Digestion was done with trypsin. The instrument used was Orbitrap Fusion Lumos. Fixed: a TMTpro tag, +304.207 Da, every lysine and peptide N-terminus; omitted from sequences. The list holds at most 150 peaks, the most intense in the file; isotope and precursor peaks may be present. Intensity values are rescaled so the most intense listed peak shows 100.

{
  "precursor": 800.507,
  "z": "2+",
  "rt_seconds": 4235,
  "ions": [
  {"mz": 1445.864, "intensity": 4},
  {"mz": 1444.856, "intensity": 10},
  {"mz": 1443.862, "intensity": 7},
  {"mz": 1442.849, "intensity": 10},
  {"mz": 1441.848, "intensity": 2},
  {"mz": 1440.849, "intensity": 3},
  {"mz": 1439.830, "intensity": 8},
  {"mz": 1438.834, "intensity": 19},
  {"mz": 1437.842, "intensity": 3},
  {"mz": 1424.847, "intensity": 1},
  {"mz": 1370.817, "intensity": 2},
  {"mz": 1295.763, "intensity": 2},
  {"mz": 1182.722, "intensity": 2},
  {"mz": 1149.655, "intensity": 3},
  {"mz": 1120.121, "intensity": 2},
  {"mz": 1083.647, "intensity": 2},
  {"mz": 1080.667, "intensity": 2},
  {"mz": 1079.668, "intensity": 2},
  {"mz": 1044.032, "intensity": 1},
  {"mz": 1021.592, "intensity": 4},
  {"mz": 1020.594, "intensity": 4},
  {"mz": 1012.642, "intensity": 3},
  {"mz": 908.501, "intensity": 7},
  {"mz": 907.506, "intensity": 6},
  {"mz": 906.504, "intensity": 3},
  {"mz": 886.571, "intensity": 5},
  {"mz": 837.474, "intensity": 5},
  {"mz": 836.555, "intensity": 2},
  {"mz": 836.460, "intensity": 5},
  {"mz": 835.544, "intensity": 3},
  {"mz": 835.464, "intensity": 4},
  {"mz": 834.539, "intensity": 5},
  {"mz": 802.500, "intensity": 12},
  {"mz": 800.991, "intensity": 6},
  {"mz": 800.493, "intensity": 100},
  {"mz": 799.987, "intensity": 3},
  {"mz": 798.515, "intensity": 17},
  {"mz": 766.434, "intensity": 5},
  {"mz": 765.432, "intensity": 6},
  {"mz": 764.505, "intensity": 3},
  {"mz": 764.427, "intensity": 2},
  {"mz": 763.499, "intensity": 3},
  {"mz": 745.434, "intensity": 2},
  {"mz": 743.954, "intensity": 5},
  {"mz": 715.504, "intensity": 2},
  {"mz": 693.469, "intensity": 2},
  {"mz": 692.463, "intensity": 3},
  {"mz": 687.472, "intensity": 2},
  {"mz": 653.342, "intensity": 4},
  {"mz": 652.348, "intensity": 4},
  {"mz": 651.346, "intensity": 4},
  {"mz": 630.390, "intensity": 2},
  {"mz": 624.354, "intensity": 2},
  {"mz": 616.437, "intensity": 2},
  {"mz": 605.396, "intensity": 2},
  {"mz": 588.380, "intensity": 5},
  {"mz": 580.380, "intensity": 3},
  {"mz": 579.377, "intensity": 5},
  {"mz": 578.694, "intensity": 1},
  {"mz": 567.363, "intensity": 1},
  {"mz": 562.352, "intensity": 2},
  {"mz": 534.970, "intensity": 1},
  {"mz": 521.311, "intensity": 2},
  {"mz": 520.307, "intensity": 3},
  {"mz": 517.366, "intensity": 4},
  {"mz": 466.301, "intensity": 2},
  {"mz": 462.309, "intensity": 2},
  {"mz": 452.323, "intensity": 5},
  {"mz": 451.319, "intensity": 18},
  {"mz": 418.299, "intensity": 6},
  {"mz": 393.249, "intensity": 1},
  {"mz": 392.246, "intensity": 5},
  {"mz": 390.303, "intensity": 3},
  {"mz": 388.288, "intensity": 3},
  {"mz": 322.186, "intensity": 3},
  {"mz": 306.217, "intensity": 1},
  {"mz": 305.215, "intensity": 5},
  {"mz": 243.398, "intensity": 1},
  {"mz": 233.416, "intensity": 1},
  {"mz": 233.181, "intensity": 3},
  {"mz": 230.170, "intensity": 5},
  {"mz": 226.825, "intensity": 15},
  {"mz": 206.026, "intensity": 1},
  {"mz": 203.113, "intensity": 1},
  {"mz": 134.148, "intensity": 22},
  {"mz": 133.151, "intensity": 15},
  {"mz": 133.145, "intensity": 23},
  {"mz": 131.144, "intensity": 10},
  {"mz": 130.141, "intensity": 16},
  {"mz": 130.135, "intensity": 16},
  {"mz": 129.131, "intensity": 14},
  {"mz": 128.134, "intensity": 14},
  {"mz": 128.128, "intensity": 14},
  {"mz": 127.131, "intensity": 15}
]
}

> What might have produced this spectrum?
- LVGLDPIHK (prob. 99%)

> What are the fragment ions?
reporter ion (127.131); reporter ion (128.128); reporter ion (128.134); reporter ion (129.131); reporter ion (130.135); reporter ion (130.141); reporter ion (131.144); reporter ion (133.145); reporter ion (133.151); reporter ion (134.148); cleaved tag (305.215); cleaved tag iso1 (306.217); a1 (390.303); b1 (418.299); y1 (451.319); y1 iso1 (452.323); b2 (517.366); y2 (588.380); b4 (687.472); y4 (798.515); b5 (802.500); b7 (1012.642); y7 (1083.647); y8 (1182.722)
Probably co-isolated: SQMLAALQK [z=2] - b2 (520.307); y2 (579.377); b3 (651.346); y3 (692.463); y4 (763.499); b4 (764.427); y5 (834.539); b5 (835.464); b6 (906.504)